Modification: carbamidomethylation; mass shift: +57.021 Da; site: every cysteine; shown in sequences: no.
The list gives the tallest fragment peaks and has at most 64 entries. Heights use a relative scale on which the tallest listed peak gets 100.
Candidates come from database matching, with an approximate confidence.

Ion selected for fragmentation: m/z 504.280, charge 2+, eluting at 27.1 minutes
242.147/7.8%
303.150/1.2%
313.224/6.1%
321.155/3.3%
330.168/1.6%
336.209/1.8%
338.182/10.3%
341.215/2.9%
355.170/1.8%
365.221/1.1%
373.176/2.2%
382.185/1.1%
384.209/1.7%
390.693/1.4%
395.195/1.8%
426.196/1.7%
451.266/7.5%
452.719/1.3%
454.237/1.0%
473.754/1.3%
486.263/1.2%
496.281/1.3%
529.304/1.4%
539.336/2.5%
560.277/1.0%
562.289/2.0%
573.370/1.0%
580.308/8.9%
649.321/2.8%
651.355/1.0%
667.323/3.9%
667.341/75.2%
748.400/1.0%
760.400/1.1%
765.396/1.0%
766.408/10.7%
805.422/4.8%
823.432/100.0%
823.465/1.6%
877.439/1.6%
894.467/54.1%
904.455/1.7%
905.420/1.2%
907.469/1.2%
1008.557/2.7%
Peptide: LAGVSEIYR [99%]
Modified residues: none
Chemical formula: C45H74N12O14
Share of listed intensity explained: 86%
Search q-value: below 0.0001
From protein: Histidinol dehydrogenase (hisD, Q57F99)
Observed mass: 1006.545 Da
What each peak is: y7+ (823.432); y5+ (667.341); y8+ (894.467); y6+ (766.408); y2+ (338.182); y4+ (580.308); b3+ (242.147); y3+ (451.266); a4+ (313.224); y7-H2O+ (805.422); y2-NH3+ (321.155); b4+ (341.215); y8-NH3+ (877.439); int. SEI (330.168); y6-H2O+ (748.400)

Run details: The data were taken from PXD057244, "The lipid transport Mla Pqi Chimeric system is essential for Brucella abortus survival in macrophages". The biological material was derived from Brucella abortus. enzyme=trypsin. Acquired on timsTOF Pro.